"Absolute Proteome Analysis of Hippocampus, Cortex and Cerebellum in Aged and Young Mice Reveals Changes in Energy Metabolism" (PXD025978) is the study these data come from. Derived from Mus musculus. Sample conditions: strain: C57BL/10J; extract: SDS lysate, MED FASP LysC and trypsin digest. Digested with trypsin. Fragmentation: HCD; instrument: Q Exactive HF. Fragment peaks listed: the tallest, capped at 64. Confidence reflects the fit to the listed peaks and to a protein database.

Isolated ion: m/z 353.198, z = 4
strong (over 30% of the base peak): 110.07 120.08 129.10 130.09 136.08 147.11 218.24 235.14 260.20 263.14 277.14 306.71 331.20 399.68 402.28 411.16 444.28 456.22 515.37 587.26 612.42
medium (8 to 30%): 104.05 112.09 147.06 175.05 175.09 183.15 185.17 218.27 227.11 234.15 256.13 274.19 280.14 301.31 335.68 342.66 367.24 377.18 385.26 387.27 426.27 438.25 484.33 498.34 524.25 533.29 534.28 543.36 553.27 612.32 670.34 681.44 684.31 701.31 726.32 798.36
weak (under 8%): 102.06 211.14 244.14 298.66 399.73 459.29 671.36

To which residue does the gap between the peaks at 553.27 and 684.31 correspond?
The spacing comes out at 131.04. That corresponds to methionine (M), residue mass 131.04.

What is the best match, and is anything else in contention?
{"PSRPDMNPIRVK": "near certain, 99%"}

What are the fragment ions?
m/z 612.42: y5
m/z 456.22: internal SRPD
m/z 129.10: y1-H2O
m/z 147.11: y1
m/z 399.68: b7++
m/z 277.14: b5++
m/z 402.28: y3
m/z 130.09: y1-NH3
m/z 306.71: y5++
m/z 515.37: y4
m/z 104.05: M immonium
m/z 684.31: b6
m/z 553.27: b5
m/z 385.26: y3-NH3
m/z 367.24: internal PIR
m/z 342.66: b6++
m/z 498.34: y4-NH3
m/z 112.09: R-NH3 immonium
m/z 798.36: b7
m/z 438.25: b4

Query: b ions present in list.
b4, b5, b6 and b7.